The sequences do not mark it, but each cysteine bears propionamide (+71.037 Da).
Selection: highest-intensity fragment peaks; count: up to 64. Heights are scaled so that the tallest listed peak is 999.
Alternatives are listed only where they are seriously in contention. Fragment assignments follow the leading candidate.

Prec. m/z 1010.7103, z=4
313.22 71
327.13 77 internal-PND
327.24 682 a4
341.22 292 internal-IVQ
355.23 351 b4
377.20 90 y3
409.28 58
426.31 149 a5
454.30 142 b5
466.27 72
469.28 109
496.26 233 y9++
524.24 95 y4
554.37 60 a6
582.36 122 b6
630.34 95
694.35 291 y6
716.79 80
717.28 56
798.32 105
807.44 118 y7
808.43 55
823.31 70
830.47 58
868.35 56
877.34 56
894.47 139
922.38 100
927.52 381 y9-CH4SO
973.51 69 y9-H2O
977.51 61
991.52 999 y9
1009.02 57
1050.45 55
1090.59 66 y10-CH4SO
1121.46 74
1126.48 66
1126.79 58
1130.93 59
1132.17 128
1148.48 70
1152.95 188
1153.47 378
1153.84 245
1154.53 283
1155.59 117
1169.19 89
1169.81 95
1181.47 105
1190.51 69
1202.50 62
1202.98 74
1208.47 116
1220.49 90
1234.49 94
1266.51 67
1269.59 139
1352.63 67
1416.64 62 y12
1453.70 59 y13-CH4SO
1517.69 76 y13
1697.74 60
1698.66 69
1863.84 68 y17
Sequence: LAGIVQPNDGQCHVGSDNHYSASTTM[+15.9949]DYPSLGLM[+15.9949]TEK
How sure: 0.90
Precursor error: +2.2 ppm
Intensity explained: 52%
Bonds covered: 11 of 36
Order not fixed by the main ion series: L1-I4, P7-Y20, S21-T24, M26-Y28, P29-S30, G32-L33, T35-K37

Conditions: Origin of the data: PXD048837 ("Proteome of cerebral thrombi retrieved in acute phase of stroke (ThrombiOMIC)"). The sample derives from Homo sapiens. Sample conditions: material: cerebral thrombus; clinical group: acute ischemic stroke with large vessel occlusion; treatment: mechanical thrombectomy; extract: gel portion 130-40 kDa, in-gel tryptic digest. The sample was digested using trypsin. Acquisition details: instrument Q Exactive, fragmentation HCD.